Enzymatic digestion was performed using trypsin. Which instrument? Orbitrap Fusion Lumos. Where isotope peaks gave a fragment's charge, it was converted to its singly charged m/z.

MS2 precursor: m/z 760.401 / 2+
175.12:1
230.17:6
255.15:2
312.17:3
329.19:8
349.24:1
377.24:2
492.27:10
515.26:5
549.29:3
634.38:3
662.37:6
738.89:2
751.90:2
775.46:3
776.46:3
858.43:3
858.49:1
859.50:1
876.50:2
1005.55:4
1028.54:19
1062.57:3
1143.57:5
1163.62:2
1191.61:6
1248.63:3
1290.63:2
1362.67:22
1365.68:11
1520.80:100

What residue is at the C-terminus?
R (arginine).

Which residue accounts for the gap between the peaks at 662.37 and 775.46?
Gap of 113.09 observed, consistent with residue mass 113.08 for leucine or isoleucine (L/I).

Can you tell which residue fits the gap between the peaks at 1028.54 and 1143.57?
Gap 115.03: aspartate (D), residue mass 115.03.

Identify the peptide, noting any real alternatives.
(tmt)-FDGILTEGEGPR
Match probability: 0.99

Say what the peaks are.
175.12: y1, 230.17: whole tag, 255.15: y2-NH3, 312.17: y3-NH3, 329.19: y3, 349.24: a1, 377.24: b1, 492.27: b2, 515.26: y5, 549.29: b3, 634.38: a4, 662.37: b4, 775.46: b5, 858.43: y8, 858.49: b6-H2O, 859.50: b6-H2O 13C, 876.50: b6, 1005.55: b7, 1028.54: y10, 1062.57: b8, 1143.57: y11, 1163.62: a9, 1191.61: b9, 1248.63: b10

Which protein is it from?
ERO1-like protein alpha (Ero1a, Q8R180), residues 284 to 295.

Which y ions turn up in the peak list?
y1, y3, y5, y8, y10 and y11.